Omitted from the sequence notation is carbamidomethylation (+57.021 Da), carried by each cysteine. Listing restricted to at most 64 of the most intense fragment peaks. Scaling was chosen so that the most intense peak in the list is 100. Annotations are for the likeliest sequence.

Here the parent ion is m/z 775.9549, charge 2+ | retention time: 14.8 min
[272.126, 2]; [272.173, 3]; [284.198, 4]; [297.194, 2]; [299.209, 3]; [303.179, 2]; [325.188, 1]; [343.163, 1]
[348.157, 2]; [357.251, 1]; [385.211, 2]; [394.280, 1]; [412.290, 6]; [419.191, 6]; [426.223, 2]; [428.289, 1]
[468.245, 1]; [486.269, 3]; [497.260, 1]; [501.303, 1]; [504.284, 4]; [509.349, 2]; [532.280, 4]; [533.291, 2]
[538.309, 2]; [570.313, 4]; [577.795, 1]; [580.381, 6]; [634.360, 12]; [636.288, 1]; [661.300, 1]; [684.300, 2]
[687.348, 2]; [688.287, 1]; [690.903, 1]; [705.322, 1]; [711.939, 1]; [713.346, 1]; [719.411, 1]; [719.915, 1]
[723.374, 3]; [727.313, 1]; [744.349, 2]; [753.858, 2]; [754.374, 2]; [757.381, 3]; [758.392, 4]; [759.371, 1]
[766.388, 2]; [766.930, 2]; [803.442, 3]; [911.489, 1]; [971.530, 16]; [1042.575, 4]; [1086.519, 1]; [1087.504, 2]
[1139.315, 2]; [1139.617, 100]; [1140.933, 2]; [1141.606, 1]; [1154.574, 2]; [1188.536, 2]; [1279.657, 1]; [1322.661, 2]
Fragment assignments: 1139.617 [y11], 971.530 [y9], 634.360 [y12++], 580.381 [b6], 412.290 [b4], 1042.575 [y10], 570.313 [y11++], 284.198 [b3], 486.269 [y9++], 803.442 [y7], 299.209 [GLK internal], 509.349 [b5], 303.179 [y2], 297.194 [KPA internal], 690.903 [y13++], 719.915 [y14++ isotope], 394.280 [b4-H2O], 719.411 [y14++], 343.163 [PASS internal]
Candidate peptides:
* LGLKPAPASSQVVQR (99%)
Bond coverage: 8 of 14; Neutral mass: 1549.895 Da; Order taken from the database: P7-A8, S9-V13, Q14-R15

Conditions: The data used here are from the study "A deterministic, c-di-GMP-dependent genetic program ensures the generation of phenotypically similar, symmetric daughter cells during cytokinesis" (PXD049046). The sample is from Myxococcus xanthus. Cells with biotin 100 µM and cephalexin 35 µg/ml for 4 h; RIPA lysis, streptavidin bead enrichment, on-bead trypsin digest, C18 desalting; nanoLC C18 40 min gradient, Orbitrap Exploris 480, data-dependent acquisition. Recorded for this sample: material: cells; treatment: biotin 100 µM and cephalexin 35 µg/ml; time: 4 h; medium: 1% CTT liquid medium; extract: streptavidin enrichment of biotinylated proteins, on-bead tryptic digest. Protein digestion was performed with trypsin. MS/MS on Orbitrap Exploris 480, fragmentation by HCD.